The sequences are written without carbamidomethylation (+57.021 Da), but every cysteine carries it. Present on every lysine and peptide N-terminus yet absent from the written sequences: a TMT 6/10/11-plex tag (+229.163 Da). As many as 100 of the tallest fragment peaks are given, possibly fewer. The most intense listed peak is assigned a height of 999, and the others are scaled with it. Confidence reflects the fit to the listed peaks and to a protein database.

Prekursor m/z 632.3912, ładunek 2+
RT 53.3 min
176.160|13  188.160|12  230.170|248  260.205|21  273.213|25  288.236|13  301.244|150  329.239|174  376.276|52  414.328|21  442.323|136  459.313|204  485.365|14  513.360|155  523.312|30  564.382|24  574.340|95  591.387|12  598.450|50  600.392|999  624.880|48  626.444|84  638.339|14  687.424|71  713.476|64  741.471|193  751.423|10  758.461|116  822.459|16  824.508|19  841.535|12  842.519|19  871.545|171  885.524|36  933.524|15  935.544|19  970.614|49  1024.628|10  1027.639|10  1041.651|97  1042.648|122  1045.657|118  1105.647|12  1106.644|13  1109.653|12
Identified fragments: {"cleaved tag": 230.17, "a1": 301.24, "b1": 329.24, "y1": 376.28, "a2": 414.33, "b2": 442.32, "y2-CH4SO": 459.31, "a3": 485.37, "b3": 513.36, "y2": 523.31, "y3-CH4SO": 574.34, "a4": 598.45, "parent-CH4SO++": 600.39, "b4": 626.44, "y3": 638.34, "y4-CH4SO": 687.42, "a5": 713.48, "b5": 741.47, "y4": 751.42, "y5-CH4SO": 758.46, "y5": 822.46, "b6-CH4SO": 824.51, "y6-CH4SO": 871.55, "y6": 935.54}
Best match: VLAIDM(+15.99)K
Confidence: 99%
Competing matches: nothing close
Modifications: oxidation on M6 | Elemental formula: C51[13C]8H104N10[15N]2O15S | Backbone bonds with an ion: 6 of 6 | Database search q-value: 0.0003 | Neutral mass: 1262.768 Da | Residues the ladder does not order: none

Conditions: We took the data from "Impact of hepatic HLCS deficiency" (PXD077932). Sample organism: Mus musculus. Experimental condition: run type: fraction series; material: liver; genotype: Hlcs floxed; time: 24 h fasted; tmt mix: eGFP-injected control and iCre-injected Hlcs liver knockout; fraction: 10. The digest was prepared with trypsin. MS instrument: Orbitrap Fusion Lumos | fragmentation: HCD.